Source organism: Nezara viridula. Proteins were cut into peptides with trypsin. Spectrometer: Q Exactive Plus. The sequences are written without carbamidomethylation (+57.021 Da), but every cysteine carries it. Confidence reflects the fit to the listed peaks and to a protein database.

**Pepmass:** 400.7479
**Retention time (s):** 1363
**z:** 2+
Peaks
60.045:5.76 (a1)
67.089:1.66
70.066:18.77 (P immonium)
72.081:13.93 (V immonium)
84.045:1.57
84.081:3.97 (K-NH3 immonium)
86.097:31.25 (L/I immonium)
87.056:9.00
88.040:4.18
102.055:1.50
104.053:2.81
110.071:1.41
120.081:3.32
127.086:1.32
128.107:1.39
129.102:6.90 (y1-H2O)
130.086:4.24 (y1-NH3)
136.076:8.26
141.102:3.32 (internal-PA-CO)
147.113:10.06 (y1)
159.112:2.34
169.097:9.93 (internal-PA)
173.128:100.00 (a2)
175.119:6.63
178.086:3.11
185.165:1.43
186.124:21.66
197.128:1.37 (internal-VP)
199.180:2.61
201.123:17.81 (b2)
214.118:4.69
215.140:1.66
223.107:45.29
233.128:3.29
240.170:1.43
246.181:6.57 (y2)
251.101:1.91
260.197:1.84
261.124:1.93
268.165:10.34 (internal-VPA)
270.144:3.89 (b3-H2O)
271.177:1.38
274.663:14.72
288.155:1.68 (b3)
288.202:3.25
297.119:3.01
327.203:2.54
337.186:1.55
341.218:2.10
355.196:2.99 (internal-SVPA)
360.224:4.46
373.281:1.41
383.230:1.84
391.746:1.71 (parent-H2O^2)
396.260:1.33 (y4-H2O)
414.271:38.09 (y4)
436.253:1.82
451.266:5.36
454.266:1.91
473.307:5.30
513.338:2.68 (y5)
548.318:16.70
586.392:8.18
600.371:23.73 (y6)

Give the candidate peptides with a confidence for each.
SLSVPAVK
P(correct): 0.99

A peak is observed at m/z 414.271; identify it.
The annotation at m/z 414.271 is y4, which stands for the last 4 residues (PAVK), charge 1+.

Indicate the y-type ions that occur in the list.
y1, y2, y4, y5 and y6.